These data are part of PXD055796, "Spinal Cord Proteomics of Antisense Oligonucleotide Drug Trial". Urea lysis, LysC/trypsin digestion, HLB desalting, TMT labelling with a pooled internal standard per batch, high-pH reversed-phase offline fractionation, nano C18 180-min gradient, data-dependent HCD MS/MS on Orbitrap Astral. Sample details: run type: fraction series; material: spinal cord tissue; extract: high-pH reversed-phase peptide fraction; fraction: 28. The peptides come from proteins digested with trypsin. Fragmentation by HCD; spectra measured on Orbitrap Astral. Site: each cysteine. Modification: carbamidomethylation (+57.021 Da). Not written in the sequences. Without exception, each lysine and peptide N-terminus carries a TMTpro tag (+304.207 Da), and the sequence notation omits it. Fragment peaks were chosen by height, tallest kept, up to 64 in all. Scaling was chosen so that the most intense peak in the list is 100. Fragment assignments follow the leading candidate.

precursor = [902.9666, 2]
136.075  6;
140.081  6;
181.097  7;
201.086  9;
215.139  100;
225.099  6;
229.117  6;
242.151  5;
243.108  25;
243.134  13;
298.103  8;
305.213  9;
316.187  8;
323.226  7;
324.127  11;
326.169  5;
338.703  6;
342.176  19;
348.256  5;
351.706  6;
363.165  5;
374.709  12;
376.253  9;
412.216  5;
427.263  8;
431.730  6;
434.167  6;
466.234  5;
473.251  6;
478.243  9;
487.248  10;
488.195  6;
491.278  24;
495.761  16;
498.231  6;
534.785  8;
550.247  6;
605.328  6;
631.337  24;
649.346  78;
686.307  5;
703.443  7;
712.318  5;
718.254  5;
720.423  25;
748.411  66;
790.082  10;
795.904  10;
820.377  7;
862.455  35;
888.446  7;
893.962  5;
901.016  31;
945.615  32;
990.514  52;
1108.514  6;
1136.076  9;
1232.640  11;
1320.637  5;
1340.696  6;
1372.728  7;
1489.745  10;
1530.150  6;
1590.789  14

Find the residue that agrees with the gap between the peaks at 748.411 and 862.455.
A difference of 114.044 is observed; it matches asparagine (N), residue mass 114.043.

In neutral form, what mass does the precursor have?
1803.919 Da; that is (m/z − 1.00728) times 2.

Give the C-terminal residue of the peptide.
V = valine.

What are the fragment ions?
  215.139 y2
  316.187 y3
  376.253 b1
  491.278 b2
  649.346 b4
  748.411 b5
  862.455 b6
  990.514 b7
  1232.640 b9
  1489.745 b12
  1590.789 b13
  631.337 b4-H2O
  348.256 a1
  720.423 a5
  893.962 precursor-H2O(2+)
  201.086 EA internal
  242.151 QI internal
  243.108 NQ internal
  243.134 IE internal
  342.176 VNQ internal
  305.213 intact tag

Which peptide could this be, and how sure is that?
ADGTVNQIEGEATPV - 0.99

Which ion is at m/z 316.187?
It is y3 at m/z 316.187: the last 3 residues (TPV), charge 1+.